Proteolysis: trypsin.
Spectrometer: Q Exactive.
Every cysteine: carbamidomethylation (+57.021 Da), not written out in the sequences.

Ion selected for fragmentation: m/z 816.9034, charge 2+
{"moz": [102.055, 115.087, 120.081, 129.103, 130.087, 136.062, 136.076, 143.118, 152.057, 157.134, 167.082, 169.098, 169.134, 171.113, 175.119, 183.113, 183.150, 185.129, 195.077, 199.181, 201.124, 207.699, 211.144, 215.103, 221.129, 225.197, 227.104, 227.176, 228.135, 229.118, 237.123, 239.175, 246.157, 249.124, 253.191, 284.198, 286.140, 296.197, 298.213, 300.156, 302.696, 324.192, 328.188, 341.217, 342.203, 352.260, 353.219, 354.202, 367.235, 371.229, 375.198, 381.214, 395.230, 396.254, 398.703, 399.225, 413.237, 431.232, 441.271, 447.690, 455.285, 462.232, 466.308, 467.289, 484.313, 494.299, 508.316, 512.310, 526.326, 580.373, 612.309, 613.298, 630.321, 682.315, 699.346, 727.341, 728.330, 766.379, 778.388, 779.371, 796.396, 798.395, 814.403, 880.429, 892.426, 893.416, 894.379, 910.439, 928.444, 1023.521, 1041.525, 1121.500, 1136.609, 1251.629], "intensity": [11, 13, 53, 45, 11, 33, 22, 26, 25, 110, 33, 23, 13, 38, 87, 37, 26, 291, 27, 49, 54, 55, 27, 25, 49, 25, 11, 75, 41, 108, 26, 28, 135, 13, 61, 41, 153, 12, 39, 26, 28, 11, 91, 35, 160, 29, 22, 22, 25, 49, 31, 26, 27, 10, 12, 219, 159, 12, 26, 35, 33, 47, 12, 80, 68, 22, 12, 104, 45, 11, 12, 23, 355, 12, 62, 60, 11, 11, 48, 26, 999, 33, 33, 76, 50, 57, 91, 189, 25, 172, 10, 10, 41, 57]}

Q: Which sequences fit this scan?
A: LAVDLLNPS[+79.9663]PASEAR
Assignment confidence: confident, 99%

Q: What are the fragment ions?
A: Imm-E = 102.055, AV-CO internal = 143.118, a2 = 157.134, PA internal = 169.098, AV internal = 171.113, y1 = 175.119, b2 = 185.129, LL-CO internal = 199.181, DL-CO internal = 201.124, VD internal = 215.103, LL internal = 227.176, LN internal = 228.135, DL internal = 229.118, y2 = 246.157, b3 = 284.198, AVD internal = 286.140, VDL internal = 328.188, LLN internal = 341.217, DLL internal = 342.203, a4 = 371.229, y3 = 375.198, b4-H2O = 381.214, y8-H3PO4^2 = 398.703, b4 = 399.225, VDLL internal = 441.271, y8^2 = 447.690, y4 = 462.232, a5 = 484.313, b5-H2O = 494.299, b5 = 512.310, y6-H2O = 612.309, y6-NH3 = 613.298, y6 = 630.321, y7-H3PO4 = 699.346, y8-H3PO4 = 796.396, y8 = 894.379, y9-H3PO4 = 910.439, y10-H3PO4 = 1023.521, y10 = 1121.500, y11-H3PO4 = 1136.609, y12-H3PO4 = 1251.629

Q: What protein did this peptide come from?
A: Small ribosomal subunit protein eS27 (crp-6, Q7RVN2), residues 3 to 17.

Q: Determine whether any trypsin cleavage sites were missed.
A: No missed sites.